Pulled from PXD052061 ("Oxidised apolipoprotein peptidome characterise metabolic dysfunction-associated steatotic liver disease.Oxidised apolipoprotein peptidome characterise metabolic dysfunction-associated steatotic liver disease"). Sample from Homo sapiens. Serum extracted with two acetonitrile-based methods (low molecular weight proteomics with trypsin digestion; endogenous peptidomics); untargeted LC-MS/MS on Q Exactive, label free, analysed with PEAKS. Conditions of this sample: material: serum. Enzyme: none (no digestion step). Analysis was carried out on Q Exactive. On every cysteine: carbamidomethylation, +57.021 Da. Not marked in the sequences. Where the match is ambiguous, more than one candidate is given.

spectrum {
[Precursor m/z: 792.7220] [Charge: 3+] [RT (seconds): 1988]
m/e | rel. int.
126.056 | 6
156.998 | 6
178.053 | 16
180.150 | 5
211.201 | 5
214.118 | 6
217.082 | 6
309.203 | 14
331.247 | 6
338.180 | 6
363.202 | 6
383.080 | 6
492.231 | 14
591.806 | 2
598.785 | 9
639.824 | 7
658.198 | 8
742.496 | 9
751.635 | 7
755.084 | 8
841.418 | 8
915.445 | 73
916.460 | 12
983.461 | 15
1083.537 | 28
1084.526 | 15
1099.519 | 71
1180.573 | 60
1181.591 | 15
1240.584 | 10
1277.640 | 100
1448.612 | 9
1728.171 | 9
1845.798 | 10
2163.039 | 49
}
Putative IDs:
* VNPFRPGDSEPPPAPGAQRAQMG 0.60
Fragment assignments:
214.118 b2
217.082 int. SE
363.202 int. PPPA
598.785 b11²⁺
915.445 y9
1083.537 y11
1099.519 b10
1277.640 y13
2163.039 y21